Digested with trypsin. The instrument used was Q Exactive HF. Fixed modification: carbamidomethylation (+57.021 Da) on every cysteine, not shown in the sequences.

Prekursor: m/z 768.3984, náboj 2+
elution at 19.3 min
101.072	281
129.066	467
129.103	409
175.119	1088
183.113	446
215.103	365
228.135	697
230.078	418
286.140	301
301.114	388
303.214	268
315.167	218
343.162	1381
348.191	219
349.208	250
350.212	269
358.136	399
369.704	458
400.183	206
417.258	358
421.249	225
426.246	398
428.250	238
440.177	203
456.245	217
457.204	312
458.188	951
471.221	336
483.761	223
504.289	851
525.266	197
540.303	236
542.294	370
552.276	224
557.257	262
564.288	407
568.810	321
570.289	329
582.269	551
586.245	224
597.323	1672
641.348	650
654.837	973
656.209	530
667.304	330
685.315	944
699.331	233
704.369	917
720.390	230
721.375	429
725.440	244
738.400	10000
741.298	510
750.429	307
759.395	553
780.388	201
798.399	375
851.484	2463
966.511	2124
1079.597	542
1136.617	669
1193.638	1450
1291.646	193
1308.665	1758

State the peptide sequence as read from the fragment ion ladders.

The uncharged mass of the precursor at m/z 768.3984 (2+) is 1534.782 Da.

We read the y series from the C-terminus, starting from water plus a proton (19.018):
y1 175.119: +156.101 = R
y2 303.214: +128.095 = K
y3 417.258: +114.044 = N
y4 504.289: +87.031 = S
y5 641.348: +137.059 = H
y6 738.400: +97.052 = P
y7 851.484: +113.084 = L/I
y8 966.511: +115.027 = D
y9 1079.597: +113.086 = L/I
y10 1136.617: +57.020 = G
y11 1193.638: +57.021 = G
y12 1308.665: +115.027 = D
From the final y ion to the whole peptide (MH+): 227.12 = possibly A + R, or L/I + N, or Q + V

Here is the b series, read from the N-terminus and starting from a proton (1.007):
b(n) 129.066: +128.059 = possibly Q, or A + G
b(n) 228.135: +99.069 = V
b(n) 343.162: +115.027 = D
b(n) 400.183: +57.021 = G
b(n) 457.204: +57.021 = G
b(n) 570.289: +113.085 = L/I
b(n) 685.315: +115.026 = D
b(n) 798.399: +113.084 = L/I

Result: [128.059 Da]VDGGLDLPHSNKR, incomplete where a mass is shown. Any L could be I.

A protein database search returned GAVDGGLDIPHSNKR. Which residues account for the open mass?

Gap 128.059 -> GA (128.059)
Whole peptide: calculated 1534.785 Da, measured 1534.782.

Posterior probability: 99%
Assigned peaks: 175.119: y(1) | 303.214: y(2) | 417.258: y(3) | 504.289: y(4) | 641.348: y(5) | 738.400: y(6) | 851.484: y(7) | 426.246: y(7)^2 | 966.511: y(8) | 483.761: y(8)^2 | 1079.597: y(9) | 540.303: y(9)^2 | 1136.617: y(10) | 568.810: y(10)^2 | 1193.638: y(11) | 597.323: y(11)^2 | 1308.665: y(12) | 654.837: y(12)^2 | 704.369: y(13)^2 | 129.066: b(2) | 228.135: b(3) | 343.162: b(4) | 400.183: b(5) | 457.204: b(6) | 570.289: b(7) | 685.315: b(8) | 798.399: b(9) | 720.390: y(6)-H2O | 721.375: y(6)-NH3 | 1291.646: y(12)-NH3 | 552.276: b(7)-H2O | 667.304: b(8)-H2O | 780.388: b(9)-H2O | 101.072: a(2) | 315.167: a(4) | 542.294: a(7) | 759.395: prec-H2O^2 | 215.103: VD internal | 230.078: DGG internal | 286.140: AVD internal | 564.288: PHSNK internal